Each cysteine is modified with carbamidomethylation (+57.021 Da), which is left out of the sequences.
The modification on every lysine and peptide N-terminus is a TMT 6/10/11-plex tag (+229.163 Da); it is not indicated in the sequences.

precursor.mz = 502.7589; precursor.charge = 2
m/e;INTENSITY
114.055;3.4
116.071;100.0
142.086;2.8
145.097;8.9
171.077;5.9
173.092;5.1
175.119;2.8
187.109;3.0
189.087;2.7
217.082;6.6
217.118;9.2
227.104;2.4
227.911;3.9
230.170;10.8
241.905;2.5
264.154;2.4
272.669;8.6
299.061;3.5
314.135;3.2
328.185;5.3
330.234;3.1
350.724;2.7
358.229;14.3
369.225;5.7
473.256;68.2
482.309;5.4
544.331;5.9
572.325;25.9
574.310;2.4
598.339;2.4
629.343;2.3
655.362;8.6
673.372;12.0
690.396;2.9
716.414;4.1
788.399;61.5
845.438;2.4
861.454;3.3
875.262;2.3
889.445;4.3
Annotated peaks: 116.071 y(1) +P, 217.118 y(2) +T, 358.229 b(1) +Q, 473.256 b(2) +D, 572.325 b(3) +V, 673.372 b(4) +T, 788.399 b(5) +D, 889.445 b(6) +T, 314.135 y(3)-18, 655.362 b(4)-18, 330.234 a(1), 544.331 a(3), 861.454 a(6), 189.087 int TD-28, 217.082 int TD, 230.170 cleaved tag
Putative peptide: QDVTDTP (secure)
Modifications: only the fixed ones
Monoisotopic mass: 1003.5025 Da
Precursor mass error: +0.7 ppm
Cleavages seen: 6 of 6
Protein match: Programmed cell death protein 2 (PDCD2, Q16342)

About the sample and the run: The sample originates from Homo sapiens. The study asks how N-glycosylation and ER quality control factors limit plasma membrane trafficking of PMP22 and its Charcot-Marie-Tooth disease variants. Myc-tagged wild type, glycosylation-deficient N41Q and unstable L16P PMP22 were expressed in HEK293 cells and co-immunoprecipitated with anti-myc beads; interacting proteins were quantified by TMT 6-plex against mock (untagged) controls. Proteins were digested with trypsin. How were the ions fragmented? By HCD.